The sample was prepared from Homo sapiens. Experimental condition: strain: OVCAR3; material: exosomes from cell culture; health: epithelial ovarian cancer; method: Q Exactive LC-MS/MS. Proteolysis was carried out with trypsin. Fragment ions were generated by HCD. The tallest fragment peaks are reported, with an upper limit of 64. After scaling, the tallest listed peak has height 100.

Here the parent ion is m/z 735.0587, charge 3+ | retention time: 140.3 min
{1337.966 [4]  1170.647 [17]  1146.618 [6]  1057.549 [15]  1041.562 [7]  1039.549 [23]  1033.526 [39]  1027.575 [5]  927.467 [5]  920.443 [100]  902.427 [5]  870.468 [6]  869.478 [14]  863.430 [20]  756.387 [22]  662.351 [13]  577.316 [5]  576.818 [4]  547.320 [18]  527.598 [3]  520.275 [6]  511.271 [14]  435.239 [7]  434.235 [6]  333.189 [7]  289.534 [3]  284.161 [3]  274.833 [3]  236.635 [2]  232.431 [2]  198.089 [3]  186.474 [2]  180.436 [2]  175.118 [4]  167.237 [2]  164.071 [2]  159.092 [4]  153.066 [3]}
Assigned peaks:
m/z 175.118: y1 +R
m/z 333.189: y3 +SA
m/z 434.235: y4 +T
m/z 547.320: y5 +L
m/z 662.351: y6 +D
m/z 863.430: y8 +SN
m/z 920.443: y9 +G
m/z 1033.526: y10 +L
m/z 1146.618: y11 +L
m/z 756.387: b7
m/z 869.478: b8 +I
m/z 435.239: b8^2+
m/z 1057.549: b10 +ST
m/z 1170.647: b11 +L
m/z 902.427: y9-H2O
m/z 1039.549: b10-H2O
m/z 520.275: b10-H2O^2+
m/z 576.818: b11-H2O^2+
m/z 577.316: b11-NH3^2+
m/z 927.467: b18-NH3^2+
Putative peptide: KVDQN[Deamidated]GIISTLLGSNDLTSAR (fairly high); or KVDQ[Deamidated]NGIISTLLGSNDLTSAR (very low)
The peaks do not settle the modification site.
Chemical formula: C92H159N27O35 | Bond coverage: 11 of 20 | Taxon: Homo sapiens | Neutral mass: 2202.154 Da | Order taken from the database: K1-I7, S9-T10, S14-N15, S19-A20